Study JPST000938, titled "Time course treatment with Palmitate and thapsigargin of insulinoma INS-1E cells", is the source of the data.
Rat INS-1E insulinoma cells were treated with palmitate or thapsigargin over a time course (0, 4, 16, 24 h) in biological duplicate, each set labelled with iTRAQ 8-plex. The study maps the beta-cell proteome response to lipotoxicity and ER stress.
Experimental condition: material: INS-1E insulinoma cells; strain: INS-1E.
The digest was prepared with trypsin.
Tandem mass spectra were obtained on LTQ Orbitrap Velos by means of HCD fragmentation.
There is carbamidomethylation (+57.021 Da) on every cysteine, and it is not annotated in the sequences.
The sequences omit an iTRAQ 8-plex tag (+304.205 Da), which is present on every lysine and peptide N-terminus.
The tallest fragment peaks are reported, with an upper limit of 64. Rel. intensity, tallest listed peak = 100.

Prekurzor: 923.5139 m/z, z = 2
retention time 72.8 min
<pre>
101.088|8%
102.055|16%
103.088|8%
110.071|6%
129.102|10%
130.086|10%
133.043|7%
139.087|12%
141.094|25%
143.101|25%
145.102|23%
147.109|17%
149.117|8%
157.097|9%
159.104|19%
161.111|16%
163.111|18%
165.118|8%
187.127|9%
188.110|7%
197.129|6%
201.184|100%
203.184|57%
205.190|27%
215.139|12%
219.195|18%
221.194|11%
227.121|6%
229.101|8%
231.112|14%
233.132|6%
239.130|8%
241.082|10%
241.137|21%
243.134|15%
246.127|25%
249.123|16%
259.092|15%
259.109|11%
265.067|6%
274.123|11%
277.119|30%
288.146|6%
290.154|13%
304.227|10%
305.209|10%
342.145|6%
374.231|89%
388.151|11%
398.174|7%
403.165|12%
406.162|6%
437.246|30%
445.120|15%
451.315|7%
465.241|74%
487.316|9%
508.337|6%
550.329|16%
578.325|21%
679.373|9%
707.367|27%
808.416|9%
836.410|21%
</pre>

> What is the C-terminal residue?
K, that is, lysine.

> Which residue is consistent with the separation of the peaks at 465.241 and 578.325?
The two peaks differ by 113.084; this matches leucine or isoleucine (L/I), residue mass 113.084.

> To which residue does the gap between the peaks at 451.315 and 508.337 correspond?
The spacing comes out at 57.022. That corresponds to glycine (G), residue mass 57.021.

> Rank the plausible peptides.
CLEEFELLGK
Confidence in the match: secure

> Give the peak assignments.
102.055 = imm(E), 133.043 = imm(C(cam)), 305.209 = cleaved tag, 437.246 = a1+, 451.315 = y1+, 465.241 = b1+, 508.337 = y2+, 550.329 = a2+, 578.325 = b2+, 679.373 = a3+, 707.367 = b3+, 808.416 = a4+, 836.410 = b4+

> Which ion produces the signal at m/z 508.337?
m/z 508.337 = y2+; the last 2 residues (GK), charge 1+.